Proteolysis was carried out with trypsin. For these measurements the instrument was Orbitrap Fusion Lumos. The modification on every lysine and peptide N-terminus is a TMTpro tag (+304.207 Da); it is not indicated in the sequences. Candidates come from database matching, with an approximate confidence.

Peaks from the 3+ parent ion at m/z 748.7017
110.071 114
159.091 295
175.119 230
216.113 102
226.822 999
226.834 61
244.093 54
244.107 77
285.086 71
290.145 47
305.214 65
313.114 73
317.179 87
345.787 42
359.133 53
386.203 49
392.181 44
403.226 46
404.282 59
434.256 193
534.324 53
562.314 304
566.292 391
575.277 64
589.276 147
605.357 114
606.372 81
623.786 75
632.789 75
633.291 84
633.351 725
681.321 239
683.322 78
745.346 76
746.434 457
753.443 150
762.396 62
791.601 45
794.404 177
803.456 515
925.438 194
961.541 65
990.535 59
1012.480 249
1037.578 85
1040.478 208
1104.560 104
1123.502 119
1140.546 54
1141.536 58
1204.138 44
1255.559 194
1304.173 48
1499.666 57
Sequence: EQALGWDQSMLDYLDR (secure, 99%)
Mods: only the fixed ones
Monoisotopic mass: 2243.0853 Da
Intensity explained: 62%
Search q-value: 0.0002
Neutral mass: 2243.083 Da
Stretches of unproven order: none
Peak assignments: 159.091 (Imm-W); 175.119 (y1); 216.113 (int GW-CO); 244.093 (int DQ); 244.107 (int GW); 290.145 (y2); 305.214 (cleaved tag); 359.133 (int GWD); 386.203 (y3-NH3); 392.181 (int LDY); 403.226 (y3); 434.256 (b1); 534.324 (a2); 562.314 (b2); 566.292 (y4); 605.357 (a3); 633.351 (b3); 681.321 (y5); 746.434 (b4); 794.404 (y6); 803.456 (b5); 925.438 (y7); 1012.480 (y8); 1104.560 (b7); 1123.502 (y9-NH3); 1255.559 (y10)